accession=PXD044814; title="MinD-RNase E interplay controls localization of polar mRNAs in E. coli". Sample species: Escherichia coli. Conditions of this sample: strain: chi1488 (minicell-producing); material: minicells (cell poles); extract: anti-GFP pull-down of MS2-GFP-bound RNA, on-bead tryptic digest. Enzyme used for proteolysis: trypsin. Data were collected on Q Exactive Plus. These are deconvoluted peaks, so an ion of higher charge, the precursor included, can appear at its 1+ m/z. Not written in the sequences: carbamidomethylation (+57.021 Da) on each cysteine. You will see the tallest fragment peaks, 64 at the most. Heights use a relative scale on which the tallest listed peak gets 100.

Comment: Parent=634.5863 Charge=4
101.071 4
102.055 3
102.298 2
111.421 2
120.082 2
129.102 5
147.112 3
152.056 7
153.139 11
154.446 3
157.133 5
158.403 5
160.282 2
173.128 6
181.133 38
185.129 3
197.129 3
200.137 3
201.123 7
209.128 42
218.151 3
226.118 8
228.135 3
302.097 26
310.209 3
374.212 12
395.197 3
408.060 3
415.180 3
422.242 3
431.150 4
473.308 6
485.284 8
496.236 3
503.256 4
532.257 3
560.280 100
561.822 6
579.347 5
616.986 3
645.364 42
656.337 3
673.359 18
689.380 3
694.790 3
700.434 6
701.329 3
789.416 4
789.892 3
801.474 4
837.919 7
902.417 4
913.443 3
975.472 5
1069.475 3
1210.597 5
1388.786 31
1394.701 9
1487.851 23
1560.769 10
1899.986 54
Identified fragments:
  147.112 y1 +K
  473.308 y4 +VVQ
  700.434 y6 +NI
  185.129 b2 +IA
  1394.701 b12
  789.892 b14²⁺ +PS
  975.472 b17²⁺ +QEN
  129.102 y1-H2O
  1560.769 b14-H2O
  157.133 a2
  101.071 imm(Q)
  102.055 imm(E)
Putative IDs:
1. IATEKLQMQHVDPSQENIVVQK, strong, 90%
Chemical formula: C109H183N31O36S
Precursor error: -0.1 ppm
Cleavages seen: 7 of 21
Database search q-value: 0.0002
From protein: Cell division protein FtsL (ftsL, P0AEN6)
Organism: Escherichia coli
Neutral mass: 2534.316 Da